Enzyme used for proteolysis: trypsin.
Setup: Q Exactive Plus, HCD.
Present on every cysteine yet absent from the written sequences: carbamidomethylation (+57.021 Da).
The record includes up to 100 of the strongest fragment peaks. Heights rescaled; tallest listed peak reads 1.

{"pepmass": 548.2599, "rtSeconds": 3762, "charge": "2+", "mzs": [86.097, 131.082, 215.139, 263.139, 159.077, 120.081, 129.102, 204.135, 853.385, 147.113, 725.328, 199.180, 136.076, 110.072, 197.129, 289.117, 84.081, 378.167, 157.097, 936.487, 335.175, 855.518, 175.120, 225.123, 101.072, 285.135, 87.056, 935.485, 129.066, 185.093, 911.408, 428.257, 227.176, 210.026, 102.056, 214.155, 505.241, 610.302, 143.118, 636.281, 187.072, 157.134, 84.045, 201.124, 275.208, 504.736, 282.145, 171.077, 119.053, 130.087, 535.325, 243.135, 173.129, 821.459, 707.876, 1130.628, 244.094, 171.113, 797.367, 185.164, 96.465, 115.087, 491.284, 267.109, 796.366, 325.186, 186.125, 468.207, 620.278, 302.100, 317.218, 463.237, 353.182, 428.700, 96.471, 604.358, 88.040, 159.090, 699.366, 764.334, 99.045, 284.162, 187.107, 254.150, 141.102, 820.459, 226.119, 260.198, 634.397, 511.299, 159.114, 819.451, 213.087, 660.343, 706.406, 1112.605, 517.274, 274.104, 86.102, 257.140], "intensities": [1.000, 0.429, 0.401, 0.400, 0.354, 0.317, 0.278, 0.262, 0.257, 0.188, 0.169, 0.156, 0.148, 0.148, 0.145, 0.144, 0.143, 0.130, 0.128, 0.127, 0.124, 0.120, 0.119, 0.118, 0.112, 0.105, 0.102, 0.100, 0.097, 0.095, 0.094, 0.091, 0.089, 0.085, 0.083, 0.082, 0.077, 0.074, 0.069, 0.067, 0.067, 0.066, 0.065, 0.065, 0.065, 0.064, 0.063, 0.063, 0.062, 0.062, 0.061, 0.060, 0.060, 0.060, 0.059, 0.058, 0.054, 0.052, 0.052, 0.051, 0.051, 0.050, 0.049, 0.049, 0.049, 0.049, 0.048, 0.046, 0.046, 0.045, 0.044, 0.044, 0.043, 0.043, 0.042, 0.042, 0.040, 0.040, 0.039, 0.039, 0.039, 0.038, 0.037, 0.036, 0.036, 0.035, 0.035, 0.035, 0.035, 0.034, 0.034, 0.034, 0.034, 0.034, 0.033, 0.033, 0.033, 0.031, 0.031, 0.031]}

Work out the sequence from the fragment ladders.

Since the precursor at m/z 548.2599 has charge 2+, its neutral mass is 1094.505 Da.

For the y series, read from the C-terminus and start from water plus a proton (19.018):
y1 147.113: +128.095 = K
y2 204.135: +57.022 = G
y3 335.175: +131.040 = M
y4 463.237: +128.062 = Q
y5 610.302: +147.065 = F
y6 725.328: +115.026 = D
y7 796.366: +71.038 = A
y8 853.385: +57.019 = G
The last y ion falls 242.13 short of MH+, which corresponds to a gap, perhaps E + L/I, or K + N

What the steps support is [242.13]GADFQMGK; they leave the rest open.

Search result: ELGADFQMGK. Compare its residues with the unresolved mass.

Gap 242.13 -> EL (242.127)
Its calculated mass is 1094.507 Da, and the precursor gives 1094.505.

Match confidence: 0.99
Fragment ions:
147.113 → y1
204.135 → y2
335.175 → y3
463.237 → y4
610.302 → y5
725.328 → y6
796.366 → y7
853.385 → y8
243.135 → b2
129.102 → y1-18
130.087 → y1-17
186.125 → y2-18
187.107 → y2-17
225.123 → b2-18
282.145 → b3-18
353.182 → b4-18
468.207 → b5-18
102.056 → a1
215.139 → a2
244.094 → int. GAD
84.045 → imm(E-18)
84.081 → imm(K-17)
86.097 → imm(L/I)
88.040 → imm(D)
101.072 → imm(Q)
120.081 → imm(F)
Probably co-isolated: SADGEVFAIGK (2+, m/z 547.28): b2 159.077, b3 274.104, y3 317.218, y5 535.325, y6 634.397, y8 820.459, y9 935.485